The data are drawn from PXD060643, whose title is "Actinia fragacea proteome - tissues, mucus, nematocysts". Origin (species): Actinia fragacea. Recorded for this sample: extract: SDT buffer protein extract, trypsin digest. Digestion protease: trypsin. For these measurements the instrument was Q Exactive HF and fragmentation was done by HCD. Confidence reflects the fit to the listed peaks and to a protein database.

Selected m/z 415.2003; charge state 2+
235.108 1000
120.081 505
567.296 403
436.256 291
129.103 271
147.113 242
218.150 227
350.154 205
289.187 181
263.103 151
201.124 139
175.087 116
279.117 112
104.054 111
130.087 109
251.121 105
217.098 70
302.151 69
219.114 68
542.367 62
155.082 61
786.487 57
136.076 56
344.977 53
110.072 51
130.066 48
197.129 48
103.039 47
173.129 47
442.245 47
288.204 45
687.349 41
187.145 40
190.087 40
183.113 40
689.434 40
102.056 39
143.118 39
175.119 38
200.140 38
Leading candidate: DFMFAAK
Confidence in the match: secure, 99%
Formula: C39H56N8O10S | Precursor error: +2.5 ppm | Share of listed intensity explained: 78% | Protein match: Nicastrin (LOC116299907, A0A6P8I7D1) | Location: 163-169 | Precursor neutral mass: 828.386 Da | Residues the ladder does not order: D1-F2
Peak annotations: imm. M = 104.054, imm. F = 120.081, y1-H2O = 129.103, y1-NH3 = 130.087, y1 = 147.113, y2-H2O = 200.140, y2-NH3 = 201.124, y2 = 218.150, int. FA = 219.114, a2 = 235.108, int. FM-CO = 251.121, b2 = 263.103, int. FM = 279.117, y3 = 289.187, int. MFA = 350.154, y4 = 436.256, y5 = 567.296